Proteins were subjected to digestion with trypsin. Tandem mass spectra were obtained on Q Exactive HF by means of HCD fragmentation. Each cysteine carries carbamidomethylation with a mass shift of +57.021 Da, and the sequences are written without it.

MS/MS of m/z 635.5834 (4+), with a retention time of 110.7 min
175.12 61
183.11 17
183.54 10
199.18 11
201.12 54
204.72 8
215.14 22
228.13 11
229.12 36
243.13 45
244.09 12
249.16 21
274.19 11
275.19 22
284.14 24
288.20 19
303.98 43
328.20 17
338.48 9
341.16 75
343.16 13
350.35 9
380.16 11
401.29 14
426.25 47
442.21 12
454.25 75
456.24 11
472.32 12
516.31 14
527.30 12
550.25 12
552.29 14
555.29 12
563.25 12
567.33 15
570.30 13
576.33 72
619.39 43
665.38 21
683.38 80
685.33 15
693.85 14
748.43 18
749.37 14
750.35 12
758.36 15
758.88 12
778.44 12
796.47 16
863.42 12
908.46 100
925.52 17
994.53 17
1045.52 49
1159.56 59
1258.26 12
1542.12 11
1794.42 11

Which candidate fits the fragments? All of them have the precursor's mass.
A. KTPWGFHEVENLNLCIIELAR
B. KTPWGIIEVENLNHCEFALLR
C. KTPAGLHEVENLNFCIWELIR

Which one? B, KTPWGIIEVENLNHCEFALLR.

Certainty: 99%
Assigned peaks:
mz,ion
175.12,y1
201.12,internal EV-CO
215.14,internal IE-CO
228.13,internal NL
229.12,internal EV
243.13,internal IE
244.09,internal EN
284.14,internal PW
288.20,y2
341.16,internal PWG
343.16,internal VEN
401.29,y3
442.21,internal TPWG
454.25,b8-H2O++
456.24,internal VENL
472.32,y4
552.29,b5-H2O
570.30,b5
619.39,y5
665.38,b6-H2O
683.38,b6
685.33,y11-NH3++
693.85,y11++
748.43,y6
749.37,y12-H2O++
758.36,y12++
796.47,b7
863.42,y14-H2O++
908.46,y7
925.52,b8
1045.52,y8
1159.56,y9